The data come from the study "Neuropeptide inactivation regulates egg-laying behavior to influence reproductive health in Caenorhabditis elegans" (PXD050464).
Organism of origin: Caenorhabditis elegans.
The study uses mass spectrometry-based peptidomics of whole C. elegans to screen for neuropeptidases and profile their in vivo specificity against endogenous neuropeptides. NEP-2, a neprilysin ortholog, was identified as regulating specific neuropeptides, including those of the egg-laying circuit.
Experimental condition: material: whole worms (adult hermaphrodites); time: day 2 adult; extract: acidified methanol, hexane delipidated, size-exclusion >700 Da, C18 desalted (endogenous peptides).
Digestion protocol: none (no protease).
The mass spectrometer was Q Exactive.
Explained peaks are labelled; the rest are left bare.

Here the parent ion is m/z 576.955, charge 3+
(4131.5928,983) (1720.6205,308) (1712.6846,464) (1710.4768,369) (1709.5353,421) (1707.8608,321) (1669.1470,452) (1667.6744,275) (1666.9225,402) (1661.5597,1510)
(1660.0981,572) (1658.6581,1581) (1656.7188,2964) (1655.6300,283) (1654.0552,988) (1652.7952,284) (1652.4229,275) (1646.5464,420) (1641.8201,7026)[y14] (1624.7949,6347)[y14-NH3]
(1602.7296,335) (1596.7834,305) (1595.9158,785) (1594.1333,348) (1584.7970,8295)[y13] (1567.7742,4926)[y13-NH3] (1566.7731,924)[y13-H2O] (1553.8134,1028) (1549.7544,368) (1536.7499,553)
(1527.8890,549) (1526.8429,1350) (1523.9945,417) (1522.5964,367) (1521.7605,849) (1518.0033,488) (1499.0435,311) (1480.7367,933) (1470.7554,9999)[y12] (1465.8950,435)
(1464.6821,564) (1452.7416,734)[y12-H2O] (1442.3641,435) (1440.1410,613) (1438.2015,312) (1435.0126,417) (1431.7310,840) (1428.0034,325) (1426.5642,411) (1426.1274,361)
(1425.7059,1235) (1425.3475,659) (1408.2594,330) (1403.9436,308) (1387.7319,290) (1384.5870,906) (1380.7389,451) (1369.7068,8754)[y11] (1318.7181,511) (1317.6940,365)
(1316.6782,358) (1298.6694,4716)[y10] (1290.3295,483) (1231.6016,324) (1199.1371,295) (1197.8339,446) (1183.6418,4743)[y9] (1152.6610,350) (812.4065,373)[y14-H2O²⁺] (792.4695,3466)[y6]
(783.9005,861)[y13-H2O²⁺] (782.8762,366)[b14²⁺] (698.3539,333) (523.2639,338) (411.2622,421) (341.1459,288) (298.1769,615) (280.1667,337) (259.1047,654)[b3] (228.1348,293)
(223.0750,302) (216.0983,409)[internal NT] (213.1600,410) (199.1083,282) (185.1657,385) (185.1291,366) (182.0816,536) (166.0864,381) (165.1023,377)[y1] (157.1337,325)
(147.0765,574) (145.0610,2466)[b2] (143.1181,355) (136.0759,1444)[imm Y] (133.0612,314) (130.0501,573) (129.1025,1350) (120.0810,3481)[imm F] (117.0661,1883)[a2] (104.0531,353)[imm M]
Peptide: SGNTADLYDRRIMAF-(-0.98)
Estimated probability: 0.95
Other candidates: none close
Chemical formula: C74H117N23O23S; Calculated monoisotopic mass: 1727.8413 Da; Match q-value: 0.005; Protein match: Neuropeptide-Like Protein (nlp-13, O44540); Protein positions: 45-59; Species: Caenorhabditis elegans; Precursor neutral mass: 1727.843 Da